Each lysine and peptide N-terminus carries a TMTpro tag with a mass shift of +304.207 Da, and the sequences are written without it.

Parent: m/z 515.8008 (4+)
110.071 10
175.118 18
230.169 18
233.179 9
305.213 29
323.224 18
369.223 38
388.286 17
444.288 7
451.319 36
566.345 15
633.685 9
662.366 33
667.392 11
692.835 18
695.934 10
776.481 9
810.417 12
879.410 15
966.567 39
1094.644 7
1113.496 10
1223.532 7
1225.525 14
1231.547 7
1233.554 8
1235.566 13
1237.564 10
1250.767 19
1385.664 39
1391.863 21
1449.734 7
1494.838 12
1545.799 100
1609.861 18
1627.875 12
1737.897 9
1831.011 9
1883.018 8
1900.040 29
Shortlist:
  RIKEDEDDK	high
PTMs: only the fixed ones | Formula: C70[13C]21H153N17[15N]6O29 | Theoretical neutral mass: 2059.1731 Da | Precursor error: +0.5 ppm | Bonds covered: 3 of 8 | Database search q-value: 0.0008 | Protein: Endoplasmin (Hsp90b1, P08113) | Protein positions: 700-708 | Taxon: Mus musculus | Neutral mass: 2059.174 Da | Order not fixed by the main ion series: R1-D5, E6-D7
What each peak is: 305.213 (tag ion) | 451.319 (y(1)) | 566.345 (y(2)) | 810.417 (y(4)) | 1250.767 (b(5)) | 1494.838 (b(7)) | 1609.861 (b(8))

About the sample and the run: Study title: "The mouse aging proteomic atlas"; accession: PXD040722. Sample organism: Mus musculus. Sample conditions: strain: C57BL/6J; genotype: wild type; mixed in run: ages 6, 15, 24 and 30 months. Cleavage enzyme: trypsin. Acquisition instrument: Orbitrap Fusion Lumos.